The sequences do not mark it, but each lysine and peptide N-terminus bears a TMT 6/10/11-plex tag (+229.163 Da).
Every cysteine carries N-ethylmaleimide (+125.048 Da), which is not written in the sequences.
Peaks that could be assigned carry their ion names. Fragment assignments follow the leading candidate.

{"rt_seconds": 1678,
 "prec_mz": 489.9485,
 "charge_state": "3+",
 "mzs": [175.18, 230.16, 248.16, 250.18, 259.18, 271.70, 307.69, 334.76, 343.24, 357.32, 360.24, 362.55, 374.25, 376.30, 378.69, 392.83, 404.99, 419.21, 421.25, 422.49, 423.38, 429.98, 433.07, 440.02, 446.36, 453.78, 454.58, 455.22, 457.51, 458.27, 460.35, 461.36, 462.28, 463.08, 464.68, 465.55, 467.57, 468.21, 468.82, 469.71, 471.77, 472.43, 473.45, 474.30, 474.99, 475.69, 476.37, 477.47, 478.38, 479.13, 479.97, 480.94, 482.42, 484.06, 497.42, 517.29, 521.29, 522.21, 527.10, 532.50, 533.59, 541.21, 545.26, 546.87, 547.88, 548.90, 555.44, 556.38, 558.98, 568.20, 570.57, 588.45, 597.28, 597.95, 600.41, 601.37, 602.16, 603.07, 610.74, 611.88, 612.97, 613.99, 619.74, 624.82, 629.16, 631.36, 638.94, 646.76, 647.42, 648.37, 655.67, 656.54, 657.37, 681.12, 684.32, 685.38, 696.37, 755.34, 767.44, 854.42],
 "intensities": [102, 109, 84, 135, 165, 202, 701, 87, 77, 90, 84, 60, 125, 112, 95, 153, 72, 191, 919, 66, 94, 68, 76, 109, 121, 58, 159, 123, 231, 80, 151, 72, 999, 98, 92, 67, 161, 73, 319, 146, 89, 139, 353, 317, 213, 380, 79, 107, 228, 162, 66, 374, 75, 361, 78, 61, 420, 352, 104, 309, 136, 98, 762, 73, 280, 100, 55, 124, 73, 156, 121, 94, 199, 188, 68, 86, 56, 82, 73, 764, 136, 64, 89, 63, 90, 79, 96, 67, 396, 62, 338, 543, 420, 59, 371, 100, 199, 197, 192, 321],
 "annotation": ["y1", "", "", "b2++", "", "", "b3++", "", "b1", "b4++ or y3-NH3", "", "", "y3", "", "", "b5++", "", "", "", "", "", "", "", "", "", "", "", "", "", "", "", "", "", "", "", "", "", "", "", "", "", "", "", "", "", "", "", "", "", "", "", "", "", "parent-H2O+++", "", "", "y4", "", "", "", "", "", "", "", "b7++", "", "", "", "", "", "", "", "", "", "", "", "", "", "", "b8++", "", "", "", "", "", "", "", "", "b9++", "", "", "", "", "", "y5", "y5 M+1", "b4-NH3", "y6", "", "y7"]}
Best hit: IRDVAYFQAR
Est. probability: 99%
Could also be: n/a
Modified residues: only the fixed ones
Chemical formula: C64[13C]4H107N18[15N]O17
Calculated monoisotopic mass: 1466.8197 Da
Precursor error: +2.7 ppm
Source protein: Anaphase-promoting complex subunit 5 (Anapc5, Q8BTZ4)
Residues: 695-704
Stretches of unproven order: none

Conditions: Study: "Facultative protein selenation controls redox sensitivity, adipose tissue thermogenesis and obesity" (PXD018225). Derived from Mus musculus. Proteins were digested with trypsin. Precursors were fragmented using CID; instrument: LTQ Orbitrap Velos. Fragment m/z values are accurate only to about 0.5.